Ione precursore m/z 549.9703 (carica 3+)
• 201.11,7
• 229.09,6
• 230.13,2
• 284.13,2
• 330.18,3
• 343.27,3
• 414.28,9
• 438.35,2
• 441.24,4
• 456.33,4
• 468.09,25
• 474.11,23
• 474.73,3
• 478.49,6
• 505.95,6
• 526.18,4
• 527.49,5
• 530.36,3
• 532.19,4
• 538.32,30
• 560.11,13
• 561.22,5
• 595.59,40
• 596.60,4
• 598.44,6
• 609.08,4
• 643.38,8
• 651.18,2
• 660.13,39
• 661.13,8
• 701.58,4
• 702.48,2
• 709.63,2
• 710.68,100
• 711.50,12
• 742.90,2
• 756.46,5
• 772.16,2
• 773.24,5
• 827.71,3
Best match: DLTEAYKTQALGPLK (prob. 99%)
PTMs: none | Molecular formula: C74H122N18O24 | Theoretical neutral mass: 1646.8879 Da | Precursor error: +0.7 ppm | Source protein: Nuclear receptor corepressor 2 (NCOR2, Q9Y618) | Protein's organism: Homo sapiens | Measured neutral mass: 1646.889 Da | Residues whose order the peaks leave open: D1-L2, T8-Q9, L11-K15
Fragment matches:
• 201.11,7 a2
• 229.09,6 b2
• 230.13,2 ?
• 284.13,2 ?
• 330.18,3 b3
• 343.27,3 ?
• 414.28,9 y4 or y8^2
• 438.35,2 ?
• 441.24,4 b4-H2O
• 456.33,4 ?
• 468.09,25 y13-H2O^3
• 474.11,23 y13^3
• 474.73,3 ?
• 478.49,6 y9^2
• 505.95,6 ?
• 526.18,4 ?
• 527.49,5 y5
• 530.36,3 b5
• 532.19,4 ?
• 538.32,30 ?
• 560.11,13 y10^2
• 561.22,5 ?
• 595.59,40 y11^2
• 596.60,4 ?
• 598.44,6 y6
• 609.08,4 ?
• 643.38,8 ?
• 651.18,2 ?
• 660.13,39 y12^2
• 661.13,8 ?
• 701.58,4 ?
• 702.48,2 ?
• 709.63,2 ?
• 710.68,100 y13^2
• 711.50,12 ?
• 742.90,2 ?
• 756.46,5 ?
• 772.16,2 ?
• 773.24,5 ?
• 827.71,3 y8

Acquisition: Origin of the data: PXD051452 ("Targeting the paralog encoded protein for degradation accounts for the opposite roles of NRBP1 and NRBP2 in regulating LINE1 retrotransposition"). Sample source (organism): Homo sapiens. Sample conditions: strain: MCF-7; material: cells; extract: immunoprecipitate, in-gel trypsin digest. Protease used: trypsin. Fragment m/z values are accurate only to about 0.5.